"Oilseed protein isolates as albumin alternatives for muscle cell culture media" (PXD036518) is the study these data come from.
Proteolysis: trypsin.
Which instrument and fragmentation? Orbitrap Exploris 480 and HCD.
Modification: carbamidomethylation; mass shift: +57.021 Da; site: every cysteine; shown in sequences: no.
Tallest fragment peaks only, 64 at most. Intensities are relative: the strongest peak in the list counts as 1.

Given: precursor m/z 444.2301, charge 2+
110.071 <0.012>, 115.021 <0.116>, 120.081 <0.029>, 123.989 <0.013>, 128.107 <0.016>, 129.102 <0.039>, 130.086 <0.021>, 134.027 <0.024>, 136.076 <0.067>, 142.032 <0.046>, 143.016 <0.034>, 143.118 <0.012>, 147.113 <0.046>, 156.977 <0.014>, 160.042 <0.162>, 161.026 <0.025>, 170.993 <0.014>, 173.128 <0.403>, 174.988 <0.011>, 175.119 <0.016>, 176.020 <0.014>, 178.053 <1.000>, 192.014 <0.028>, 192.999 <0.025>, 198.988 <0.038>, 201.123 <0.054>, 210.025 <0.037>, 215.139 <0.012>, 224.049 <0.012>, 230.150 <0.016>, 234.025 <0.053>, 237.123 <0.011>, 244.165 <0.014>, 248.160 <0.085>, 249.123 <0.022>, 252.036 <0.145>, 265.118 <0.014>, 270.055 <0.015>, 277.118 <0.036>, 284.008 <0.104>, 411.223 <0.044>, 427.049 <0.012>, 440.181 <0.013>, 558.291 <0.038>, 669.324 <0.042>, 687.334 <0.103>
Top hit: SLEFYTK (confidence 99%)
Elemental formula: C42H62N8O13
Theoretical neutral mass: 886.4436 Da
Error: +2.3 ppm
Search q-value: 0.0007
Annotation: 147.11 -> y_1; 248.16 -> y_2; 411.22 -> y_3; 558.29 -> y_4; 687.33 -> y_5; 201.12 -> b_2; 129.10 -> y_1-H2O; 130.09 -> y_1-NH3; 230.15 -> y_2-H2O; 669.32 -> y_5-H2O; 173.13 -> a_2; 440.18 -> internal EFY; 120.08 -> F immonium; 136.08 -> Y immonium